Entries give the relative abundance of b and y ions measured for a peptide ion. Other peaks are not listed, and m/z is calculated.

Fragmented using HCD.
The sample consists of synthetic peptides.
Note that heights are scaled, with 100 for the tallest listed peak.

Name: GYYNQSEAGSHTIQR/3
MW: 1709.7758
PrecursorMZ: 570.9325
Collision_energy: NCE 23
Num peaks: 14
175.119 2 y_1
221.092 16 b_2
303.178 1 y_2
384.155 9 b_3
399.714 2 y_7^2
435.233 5 y_8^2
499.754 4 y_9^2
543.270 41 y_10^2
607.300 27 y_11^2
626.257 2 b_5
654.368 1 y_5
664.321 85 y_12^2
745.853 100 y_13^2
798.422 3 y_7

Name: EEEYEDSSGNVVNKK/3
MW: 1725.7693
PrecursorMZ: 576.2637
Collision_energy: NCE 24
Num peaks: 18
147.113 4 y_1
244.663 1 y_4^2
259.092 7 b_2
275.208 2 y_2
379.730 3 y_7^2
388.135 2 b_3
389.251 2 y_3
423.246 5 y_8^2
466.762 17 y_9^2
488.319 2 y_4
524.275 63 y_10^2
587.388 1 y_5
588.796 100 y_11^2
670.328 96 y_12^2
734.849 54 y_13^2
758.452 2 y_7
799.371 4 y_14^2
1047.543 1 y_10

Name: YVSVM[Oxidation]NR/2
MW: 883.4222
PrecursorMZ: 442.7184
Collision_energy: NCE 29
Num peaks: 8
175.119 11 y_1
263.139 13 b_2
268.136 1 y_4^2
289.162 2 y_2
436.197 7 y_3
535.266 7 y_4
622.298 100 y_5
721.366 12 y_6

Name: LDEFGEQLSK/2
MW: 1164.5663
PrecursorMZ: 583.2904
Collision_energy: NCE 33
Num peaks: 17
147.113 11 y_1
229.118 100 b_2
234.145 33 y_2
347.229 24 y_3
358.161 31 b_3
404.714 3 y_7^2
475.287 23 y_4
505.229 1 b_4
562.251 1 b_5
604.330 10 y_5
661.352 79 y_6
691.293 1 b_6
808.420 52 y_7
819.352 4 b_7
932.436 1 b_8
937.463 36 y_8
1052.490 39 y_9

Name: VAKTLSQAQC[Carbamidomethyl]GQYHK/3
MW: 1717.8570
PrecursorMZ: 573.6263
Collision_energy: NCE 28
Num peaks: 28
147.113 20 y_1
171.113 38 b_2
284.172 21 y_2
299.208 14 b_3
364.719 14 b_7^2
396.677 16 y_6^2
400.237 26 b_8^2
447.235 15 y_3
460.706 16 y_7^2
464.267 17 b_9^2
496.224 44 y_8^2
513.340 15 b_5
544.282 7 b_10^2
575.294 10 y_4
600.372 8 b_6
603.770 51 y_10^2
632.315 52 y_5
660.312 32 y_11^2
710.836 100 y_12^2
728.430 24 b_7
774.883 87 y_13^2
786.883 10 b_14^2
792.346 100 y_6
799.467 18 b_8
810.402 52 y_14^2
920.404 34 y_7
927.526 11 b_9
991.441 25 y_8

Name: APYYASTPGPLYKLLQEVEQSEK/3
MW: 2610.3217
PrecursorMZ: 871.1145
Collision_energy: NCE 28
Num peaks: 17
147.113 10 y_1
169.097 22 b_2
332.160 35 b_3
495.224 40 b_4
566.261 25 b_5
719.357 7 y_6
818.443 8 b_15^2
929.501 100 y_16^2
976.458 11 y_8
980.025 24 y_17^2
1023.541 45 y_18^2
1059.060 55 y_19^2
1089.542 9 y_9
1140.592 47 y_20^2
1202.626 13 y_10
1222.123 12 y_21^2
1330.721 12 y_11

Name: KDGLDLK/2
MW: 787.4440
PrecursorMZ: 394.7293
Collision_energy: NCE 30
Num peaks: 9
147.113 100 y_1
244.129 12 b_2
260.197 94 y_2
375.224 7 y_3
414.235 5 b_4
529.262 30 b_5
545.329 25 y_5
642.346 10 b_6
660.356 45 y_6

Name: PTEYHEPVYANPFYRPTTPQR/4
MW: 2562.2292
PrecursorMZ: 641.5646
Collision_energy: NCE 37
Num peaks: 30
175.119 33 y_1
199.108 17 b_2
314.640 30 b_5^2
328.150 17 b_3
340.186 6 y_8^3
379.161 22 b_6^2
400.230 11 y_3
421.560 5 y_10^3
427.688 35 b_7^2
428.243 4 y_7^2
477.222 12 b_8^2
491.214 15 b_4
501.278 3 y_4
509.775 12 y_8^2
583.309 22 y_9^2
602.326 3 y_5
602.981 2 y_15^3
628.273 24 b_5
631.836 100 y_10^2
688.857 36 y_11^2
699.378 34 y_6
724.376 53 y_12^2
757.315 44 b_6
805.907 93 y_13^2
854.368 6 b_7
855.442 25 y_14^2
903.968 96 y_15^2
953.436 12 b_8
968.489 11 y_16^2
1116.500 3 b_9

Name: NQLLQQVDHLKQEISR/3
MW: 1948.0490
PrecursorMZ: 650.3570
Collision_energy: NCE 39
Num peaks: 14
175.119 100 y_1
243.109 80 b_2
356.193 25 b_3
375.235 22 y_3
504.278 15 y_4
505.791 11 y_8^2
563.304 11 y_9^2
632.336 46 y_5
760.431 45 y_6
797.439 14 y_13^2
873.515 28 y_7
1010.574 36 y_8
1125.601 23 y_9
1224.670 13 y_10

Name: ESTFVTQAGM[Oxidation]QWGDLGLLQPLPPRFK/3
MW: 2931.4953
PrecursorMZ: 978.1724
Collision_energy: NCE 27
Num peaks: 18
147.113 14 y_1
217.082 9 b_2
318.130 10 b_3
322.698 10 y_5^2
427.766 17 y_7^2
465.198 16 b_4
564.266 12 b_5
644.388 100 y_5
854.525 59 y_7
982.583 29 y_8
1035.054 71 y_18^2
1070.572 43 y_19^2
1095.667 10 y_9
1134.602 26 y_20^2
1185.125 96 y_21^2
1234.660 28 y_22^2
1265.773 9 y_11
1308.194 35 y_23^2

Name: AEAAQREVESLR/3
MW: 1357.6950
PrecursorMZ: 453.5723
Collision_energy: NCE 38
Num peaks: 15
175.119 37 y_1
201.087 36 b_2
272.124 4 b_3
288.203 4 y_2
343.161 1 b_4
375.235 22 y_3
444.749 6 y_7^2
504.278 16 y_4
508.778 10 y_8^2
544.296 28 y_9^2
579.815 100 y_10^2
603.346 12 y_5
644.336 19 y_11^2
732.389 13 y_6
855.432 1 b_8

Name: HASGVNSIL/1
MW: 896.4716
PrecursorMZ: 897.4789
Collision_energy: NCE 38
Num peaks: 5
209.103 100 b_2
296.135 12 b_3
353.157 19 b_4
452.225 20 b_5
566.268 9 b_6

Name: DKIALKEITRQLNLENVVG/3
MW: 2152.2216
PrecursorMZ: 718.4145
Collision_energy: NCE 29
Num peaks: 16
175.108 29 y_2
244.129 7 b_2
274.176 1 y_3
357.213 4 b_3
428.250 3 b_4
456.282 1 b_8^2
541.334 3 b_5
669.429 1 b_6
678.386 3 y_12^2
705.427 6 b_12^2
762.449 18 b_13^2
798.472 2 b_7
818.991 17 b_14^2
883.512 31 b_15^2
940.534 100 b_16^2
990.068 62 b_17^2

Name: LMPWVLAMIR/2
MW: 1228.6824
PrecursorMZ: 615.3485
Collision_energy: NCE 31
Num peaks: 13
175.119 9 y_1
245.132 9 b_2
288.203 1 y_2
419.243 6 y_3
444.760 2 y_7^2
490.281 25 y_4
493.286 100 y_8^2
558.806 4 y_9^2
603.365 61 y_5
702.433 100 y_6
811.453 2 b_7
888.512 47 y_7
985.565 88 y_8